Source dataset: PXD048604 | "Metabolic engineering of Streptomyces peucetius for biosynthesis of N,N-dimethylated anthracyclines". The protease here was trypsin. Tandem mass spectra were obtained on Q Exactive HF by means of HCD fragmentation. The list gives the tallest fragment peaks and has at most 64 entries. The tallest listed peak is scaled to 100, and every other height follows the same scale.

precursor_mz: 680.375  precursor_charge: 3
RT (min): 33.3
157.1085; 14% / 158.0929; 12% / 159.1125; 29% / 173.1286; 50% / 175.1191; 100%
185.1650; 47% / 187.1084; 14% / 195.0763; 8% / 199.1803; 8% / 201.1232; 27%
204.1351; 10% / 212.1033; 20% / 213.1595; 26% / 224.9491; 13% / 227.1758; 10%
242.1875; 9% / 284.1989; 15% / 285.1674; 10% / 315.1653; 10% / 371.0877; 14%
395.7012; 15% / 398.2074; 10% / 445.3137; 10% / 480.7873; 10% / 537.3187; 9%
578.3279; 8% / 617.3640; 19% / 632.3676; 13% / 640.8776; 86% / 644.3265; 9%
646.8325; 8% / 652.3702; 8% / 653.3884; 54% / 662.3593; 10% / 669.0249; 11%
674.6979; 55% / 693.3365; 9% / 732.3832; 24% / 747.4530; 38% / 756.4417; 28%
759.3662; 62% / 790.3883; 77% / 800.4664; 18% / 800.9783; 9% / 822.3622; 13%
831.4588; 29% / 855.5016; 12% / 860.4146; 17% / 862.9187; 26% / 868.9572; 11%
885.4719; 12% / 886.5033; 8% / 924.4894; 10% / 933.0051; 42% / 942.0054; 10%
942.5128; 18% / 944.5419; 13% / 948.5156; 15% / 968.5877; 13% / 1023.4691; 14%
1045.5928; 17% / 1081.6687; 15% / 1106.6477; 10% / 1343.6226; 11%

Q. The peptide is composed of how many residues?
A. Its length is 17 residues.

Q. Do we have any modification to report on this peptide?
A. Negative.

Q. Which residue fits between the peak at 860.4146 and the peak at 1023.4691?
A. Gap: 163.0545 | Match: tyrosine (Y) | Residue mass: 163.0633

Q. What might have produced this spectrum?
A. RIGTSEDTYIRPLAYKR 0.99

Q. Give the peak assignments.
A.
157.1085: y1-H2O
158.0929: y1-NH3
175.1191: y1
537.3187: y4
632.3676: y10-NH3++
640.8776: y10++
644.3265: b6
646.8325: b11++
674.6979: precursor-NH3+++
747.4530: y6
759.3662: b7
860.4146: b8
868.9572: b15++
885.4719: y15++
924.4894: b16-NH3++
933.0051: b16++
942.0054: y16++
942.5128: y16++ iso1
1023.4691: b9